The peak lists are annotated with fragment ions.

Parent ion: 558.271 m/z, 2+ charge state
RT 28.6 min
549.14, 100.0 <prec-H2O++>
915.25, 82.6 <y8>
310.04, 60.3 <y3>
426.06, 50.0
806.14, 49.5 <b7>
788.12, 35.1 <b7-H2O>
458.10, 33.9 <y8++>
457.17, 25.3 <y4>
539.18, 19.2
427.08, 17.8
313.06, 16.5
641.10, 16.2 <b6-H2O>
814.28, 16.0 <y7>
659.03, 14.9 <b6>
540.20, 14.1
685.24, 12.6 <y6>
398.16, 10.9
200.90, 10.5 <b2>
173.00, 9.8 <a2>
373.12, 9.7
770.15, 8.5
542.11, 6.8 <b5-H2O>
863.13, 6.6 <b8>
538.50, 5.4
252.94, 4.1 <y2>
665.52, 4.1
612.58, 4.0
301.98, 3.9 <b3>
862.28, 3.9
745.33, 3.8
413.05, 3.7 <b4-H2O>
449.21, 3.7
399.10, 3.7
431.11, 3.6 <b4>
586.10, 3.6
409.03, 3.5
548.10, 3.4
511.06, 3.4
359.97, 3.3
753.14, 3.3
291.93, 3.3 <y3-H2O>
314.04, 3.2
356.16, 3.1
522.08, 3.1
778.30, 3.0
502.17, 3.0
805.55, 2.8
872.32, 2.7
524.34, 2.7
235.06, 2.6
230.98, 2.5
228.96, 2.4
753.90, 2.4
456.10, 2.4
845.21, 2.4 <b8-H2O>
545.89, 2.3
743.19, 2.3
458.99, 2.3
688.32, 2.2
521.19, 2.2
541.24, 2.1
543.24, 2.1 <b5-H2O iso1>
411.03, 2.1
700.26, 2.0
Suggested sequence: SITEEVFGPH
Assignment confidence: almost certain
Could also be: n/a
Modifications: none; Formula: C50H74N12O17; Explained intensity: 67%; Bond coverage: 6 of 9; Observed mass: 1114.527 Da; Termini: one end was not made by the enzyme

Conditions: The study covers Halobacterium salinarum and Homo sapiens. Recorded for this sample: strain: NRC-1; material: gas vesicle-depleted cell lysate; medium: complex Halobacterium medium with trace metals (CM+). Digestion: trypsin. Spectra were acquired by CID fragmentation; the instrument was LTQ Orbitrap. Expect fragment mass errors of up to 0.5 m/z.